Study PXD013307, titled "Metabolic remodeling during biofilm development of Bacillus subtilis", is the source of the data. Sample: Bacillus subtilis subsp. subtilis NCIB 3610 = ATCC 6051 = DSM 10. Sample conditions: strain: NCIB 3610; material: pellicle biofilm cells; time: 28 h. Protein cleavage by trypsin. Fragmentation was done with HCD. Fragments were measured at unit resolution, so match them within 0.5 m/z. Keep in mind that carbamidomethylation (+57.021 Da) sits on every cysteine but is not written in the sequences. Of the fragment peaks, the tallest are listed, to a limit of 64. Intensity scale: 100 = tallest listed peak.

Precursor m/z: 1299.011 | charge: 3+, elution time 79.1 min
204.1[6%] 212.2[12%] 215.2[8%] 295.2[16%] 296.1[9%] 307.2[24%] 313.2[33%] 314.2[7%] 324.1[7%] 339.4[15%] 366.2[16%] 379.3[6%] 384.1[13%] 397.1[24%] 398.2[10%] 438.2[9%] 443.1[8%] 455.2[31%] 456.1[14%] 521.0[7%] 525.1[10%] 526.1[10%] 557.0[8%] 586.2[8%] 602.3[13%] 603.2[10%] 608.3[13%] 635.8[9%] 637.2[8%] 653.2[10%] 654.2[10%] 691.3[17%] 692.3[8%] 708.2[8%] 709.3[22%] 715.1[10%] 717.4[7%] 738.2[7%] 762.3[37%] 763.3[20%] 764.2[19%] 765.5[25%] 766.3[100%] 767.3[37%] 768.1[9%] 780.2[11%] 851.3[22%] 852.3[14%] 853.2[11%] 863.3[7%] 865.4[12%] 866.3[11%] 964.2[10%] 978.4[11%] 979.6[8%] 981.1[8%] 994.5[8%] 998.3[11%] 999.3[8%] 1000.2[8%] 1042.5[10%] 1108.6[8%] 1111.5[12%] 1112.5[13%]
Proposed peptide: (pyro)-QAITPNTAAFLFEPIQGEAGIVIPPEGFLQEAAAICK 90%
PTMs: cyclisation to pyroglutamate on the N-terminus; Theoretical neutral mass: 3893.9914 Da; Backbone bonds with an ion: 11 of 36; Protein's organism: Bacillus subtilis; Order not shown by the fragments: Q1-T4, P5-N6, F12-I23, P25-Q30, E31-I35, C36-K37
Interpreted peaks: 307.2 [y2 +CK]; 762.3 [y7]; 717.4 [y13++]; 766.3 [y14++ +P]; 397.1 [b4]; 608.3 [b6 +PN]; 709.3 [b7 +T]; 780.2 [b8 +A]; 851.3 [b9 +A]; 998.3 [b10 +F]; 1111.5 [b11 +L]; 691.3 [b7-H2O]; 852.3 [b9 M+1]; 999.3 [b10 M+1]